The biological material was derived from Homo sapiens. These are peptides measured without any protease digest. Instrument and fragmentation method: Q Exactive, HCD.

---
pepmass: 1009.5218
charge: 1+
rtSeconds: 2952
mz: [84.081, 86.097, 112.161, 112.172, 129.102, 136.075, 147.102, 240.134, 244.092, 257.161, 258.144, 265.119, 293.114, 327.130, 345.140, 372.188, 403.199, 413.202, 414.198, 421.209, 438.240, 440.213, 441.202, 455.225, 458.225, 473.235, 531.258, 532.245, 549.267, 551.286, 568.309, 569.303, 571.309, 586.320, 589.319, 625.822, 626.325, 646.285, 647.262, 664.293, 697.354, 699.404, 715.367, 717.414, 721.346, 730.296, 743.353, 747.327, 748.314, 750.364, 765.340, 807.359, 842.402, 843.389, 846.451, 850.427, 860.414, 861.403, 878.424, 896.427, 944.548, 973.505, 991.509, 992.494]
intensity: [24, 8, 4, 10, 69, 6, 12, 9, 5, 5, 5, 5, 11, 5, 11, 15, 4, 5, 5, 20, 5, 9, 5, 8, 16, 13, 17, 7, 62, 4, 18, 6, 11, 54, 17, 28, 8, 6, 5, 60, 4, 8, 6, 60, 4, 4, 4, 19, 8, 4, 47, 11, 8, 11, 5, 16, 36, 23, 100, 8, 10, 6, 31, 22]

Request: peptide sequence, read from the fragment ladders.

The precursor's neutral mass is 1008.515 Da, given m/z 1009.5218 and charge 1+.

The y ladder begins at 19.018 (water plus a proton) and is read from the C-terminus:
y? 589.319: +570.301 = a gap of unknown composition
y? 717.414: +128.095 = K
y? 846.451: +129.037 = E
From the last y ion to the whole peptide (MH+): 163.07 = Y

Reading from the N-terminal end, the b series starts at a proton (1.007):
b2 293.114: +292.107 = a gap (could be E + Y, in either order)
b3 421.209: +128.095 = K
b4 549.267: +128.058 = Q
b5 664.293: +115.026 = D
b6 765.340: +101.047 = T
b7 878.424: +113.084 = L/I
What is left from the last b ion to MH+ less water: 113.09 = L/I

Calculated mass 1008.513 Da; matched peptide YEKQDTLL. The mass differences alone cannot distinguish L from I.

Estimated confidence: 99%
Peak labels:
imm(K-NH3) 84.081
imm(L/I) 86.097
imm(Y) 136.075
internal-EK-H2O 240.134
internal-QD 244.092
internal-KQ 257.161
internal-EK 258.144
a2 265.119
b2 293.114
internal-QDT-H2O 327.130
internal-QDT 345.140
internal-KQD 372.188
b3 421.209
internal-QDTL 458.225
internal-KQDT 473.235
b4-H2O 531.258
b4-NH3 532.245
b4 549.267
y5-H2O 571.309
y5 589.319
b5-H2O 646.285
b5-NH3 647.262
b5 664.293
y6-H2O 699.404
y6 717.414
b6-H2O 747.327
b6-NH3 748.314
b6 765.340
y7 846.451
a7 850.427
b7-H2O 860.414
b7-NH3 861.403
b7 878.424
prec-H2O 991.509
prec-NH3 992.494